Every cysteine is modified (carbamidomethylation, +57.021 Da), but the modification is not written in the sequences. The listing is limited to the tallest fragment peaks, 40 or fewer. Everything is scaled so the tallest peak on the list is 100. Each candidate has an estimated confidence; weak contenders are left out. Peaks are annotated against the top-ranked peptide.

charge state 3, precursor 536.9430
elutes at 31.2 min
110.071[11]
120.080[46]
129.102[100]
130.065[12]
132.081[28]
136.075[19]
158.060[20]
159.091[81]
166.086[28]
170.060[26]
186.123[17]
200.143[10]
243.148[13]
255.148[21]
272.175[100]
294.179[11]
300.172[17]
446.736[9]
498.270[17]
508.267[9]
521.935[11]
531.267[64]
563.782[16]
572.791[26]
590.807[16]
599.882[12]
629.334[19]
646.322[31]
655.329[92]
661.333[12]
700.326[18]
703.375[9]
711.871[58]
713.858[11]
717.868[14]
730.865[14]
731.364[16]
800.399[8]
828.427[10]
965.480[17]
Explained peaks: 166.09 = y1; 294.18 = y2; 498.27 = y4; 700.33 = y6; 828.43 = y7; 965.48 = y8; 590.81 = y10(2+); 655.33 = y11(2+); 711.87 = y12(2+); 300.17 = b2; 646.32 = y11-H2O(2+); 446.74 = b7-NH3(2+); 713.86 = b12-NH3(2+); 272.18 = a2; 531.27 = precursor-NH3(3+); 186.12 = GK internal; 110.07 = Imm-H; 120.08 = Imm-F; 159.09 = Imm-W
Proposed sequence: WIESKHKSDFGKF - 99%
PTMs: none | Molecular formula: C76H109N19O20 | Mass error: -1.5 ppm | Matched intensity: 61% | Bonds covered: 9 of 12 | Source protein: Calreticulin (CALR, P27797) | Location: 37-49 | Order not shown by the fragments: S4-K5, S8-D9, F10-G11

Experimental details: Organism(s): Homo sapiens. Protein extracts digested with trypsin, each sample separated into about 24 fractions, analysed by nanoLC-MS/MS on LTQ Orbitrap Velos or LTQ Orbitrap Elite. Peptides were fragmented with HCD.